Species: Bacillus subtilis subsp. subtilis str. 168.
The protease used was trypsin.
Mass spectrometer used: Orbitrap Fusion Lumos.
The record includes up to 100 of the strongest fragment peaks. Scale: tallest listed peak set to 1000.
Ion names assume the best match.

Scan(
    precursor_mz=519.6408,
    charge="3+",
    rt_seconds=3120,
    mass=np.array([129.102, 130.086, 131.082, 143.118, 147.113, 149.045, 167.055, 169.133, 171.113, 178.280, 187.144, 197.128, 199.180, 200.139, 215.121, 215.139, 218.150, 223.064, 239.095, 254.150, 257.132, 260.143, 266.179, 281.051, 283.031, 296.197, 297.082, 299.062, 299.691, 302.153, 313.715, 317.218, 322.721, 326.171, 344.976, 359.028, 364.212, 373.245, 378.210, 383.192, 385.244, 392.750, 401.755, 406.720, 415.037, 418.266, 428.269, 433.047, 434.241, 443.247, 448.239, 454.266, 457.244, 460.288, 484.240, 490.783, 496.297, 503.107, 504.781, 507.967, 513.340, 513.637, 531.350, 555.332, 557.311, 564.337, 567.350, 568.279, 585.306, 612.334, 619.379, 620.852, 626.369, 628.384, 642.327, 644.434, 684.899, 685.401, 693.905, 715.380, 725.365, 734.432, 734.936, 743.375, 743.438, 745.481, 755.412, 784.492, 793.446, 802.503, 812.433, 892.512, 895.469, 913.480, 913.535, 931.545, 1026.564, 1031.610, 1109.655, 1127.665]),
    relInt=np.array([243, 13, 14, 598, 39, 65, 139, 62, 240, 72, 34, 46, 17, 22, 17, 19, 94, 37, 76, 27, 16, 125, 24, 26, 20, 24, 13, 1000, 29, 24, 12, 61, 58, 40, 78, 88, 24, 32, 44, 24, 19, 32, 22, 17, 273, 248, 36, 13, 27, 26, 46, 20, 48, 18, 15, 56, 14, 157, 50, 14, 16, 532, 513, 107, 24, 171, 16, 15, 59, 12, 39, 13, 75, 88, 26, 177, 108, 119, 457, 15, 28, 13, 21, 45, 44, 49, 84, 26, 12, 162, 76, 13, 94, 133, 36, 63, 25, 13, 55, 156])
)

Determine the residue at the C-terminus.
Residue: lysine (K).

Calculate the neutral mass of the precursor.
1555.901 Da, the result of (m/z minus 1.00728) times 3.

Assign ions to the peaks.
147.113 y1 +K, 218.150 y2 +A, 317.218 y3 +V, 418.266 y4 +T, 531.350 y5 +L, 266.179 y5 2+, 644.434 y6 +I, 322.721 y6 2+, 745.481 y7 +T, 373.245 y7 2+, 802.503 y8 +G, 401.755 y8 2+, 931.545 y9 +E, 1127.665 y11 +PV, 564.337 y11 2+, 628.384 y12 2+ +K, 693.905 y13 2+ +M, 743.438 y14 2+ +V, 171.113 b2 +AV, 302.153 b3 +M, 626.369 b6 +KPV, 755.412 b7 +E, 378.210 b7 2+, 812.433 b8 +G, 406.720 b8 2+, 913.480 b9 +T, 457.244 b9 2+, 1026.564 b10 +I, 620.852 b12 2+ +LT, 129.102 y1-H2O, 130.086 y1-NH3, 200.139 y2-H2O, 513.340 y5-H2O, 313.715 y6-H2O 2+, 784.492 y8-H2O, 392.750 y8-H2O 2+, 913.535 y9-H2O, 1109.655 y11-H2O, 555.332 y11-H2O 2+, 619.379 y12-H2O 2+, 684.899 y13-H2O 2+, 734.432 y14-H2O 2+, 895.469 b9-H2O, 448.239 b9-H2O 2+, 504.781 b10-H2O 2+, 612.334 b12-NH3 2+, 143.118 a2, 513.637 precursor-H2O 3+, 169.133 PV-CO internal, 187.144 TI-CO internal, 197.128 PV internal, 215.139 TI internal, 260.143 MK internal, 326.171 PVE internal, 383.192 PVEG internal, 385.244 GTIL internal, 454.266 KPVE internal, 484.240 PVEGT internal, 685.401 y13-H2O 2+ iso1, 734.936 y14-H2O 2+ iso1

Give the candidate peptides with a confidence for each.
AVMKPVEGTILTVAK
Certainty: near certain, 99%
Alternative assignments: -

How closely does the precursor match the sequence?
The m/z should be 519.6409 in theory, so the error is -0.1 ppm.